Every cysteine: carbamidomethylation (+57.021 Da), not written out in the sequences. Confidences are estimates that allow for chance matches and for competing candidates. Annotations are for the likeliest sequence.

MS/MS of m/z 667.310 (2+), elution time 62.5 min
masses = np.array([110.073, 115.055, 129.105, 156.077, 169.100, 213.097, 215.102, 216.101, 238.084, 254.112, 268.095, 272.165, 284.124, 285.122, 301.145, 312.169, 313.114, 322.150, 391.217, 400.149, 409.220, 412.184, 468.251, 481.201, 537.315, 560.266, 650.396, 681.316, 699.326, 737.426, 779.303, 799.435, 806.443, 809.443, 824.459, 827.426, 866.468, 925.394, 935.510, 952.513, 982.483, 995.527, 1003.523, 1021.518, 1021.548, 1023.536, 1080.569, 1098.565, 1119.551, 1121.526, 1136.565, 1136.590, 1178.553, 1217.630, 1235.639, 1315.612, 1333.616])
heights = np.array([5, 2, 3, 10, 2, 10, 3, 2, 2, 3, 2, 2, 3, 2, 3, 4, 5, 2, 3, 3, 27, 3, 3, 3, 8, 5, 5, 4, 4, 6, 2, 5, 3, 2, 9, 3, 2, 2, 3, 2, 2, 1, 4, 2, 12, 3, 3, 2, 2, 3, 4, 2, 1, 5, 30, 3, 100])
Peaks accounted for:
mz,ion
156.077,y1 +H
213.097,y2 +G
312.169,y3 +V
409.220,y4 +P
537.315,y5 +K
650.396,y6 +L
737.426,y7 +S
824.459,y8 +S
952.513,y9 +Q
560.266,y10++ +S(+79.97)
215.102,b2 +VD
925.394,b8
1121.526,b10 +PV
1178.553,b11 +G
806.443,y8-H2O
935.510,y9-NH3
468.251,y9-NH3++
1021.548,y10-H3PO4
1136.565,y11-H3PO4
284.124,b3-H3PO4
412.184,b4-H3PO4
699.326,b7-H3PO4
779.303,b7-H2O
827.426,b8-H3PO4
1023.536,b10-H3PO4
1080.569,b11-H3PO4
1333.616,prec
110.073,imm H
Plausible peptides:
1. VDS(+79.97)QSSLKPVGH 0.99
Modifications: phosphorylation on S3
Bonds covered: 10 of 11
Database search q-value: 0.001
Precursor neutral mass: 1332.605 Da
Specificity: one end was not made by the enzyme

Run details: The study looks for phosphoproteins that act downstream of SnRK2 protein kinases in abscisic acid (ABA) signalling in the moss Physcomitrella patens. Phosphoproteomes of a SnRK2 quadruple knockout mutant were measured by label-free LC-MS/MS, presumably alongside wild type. Proteins were subjected to digestion with trypsin. The instrument in this experiment was TripleTOF 5600.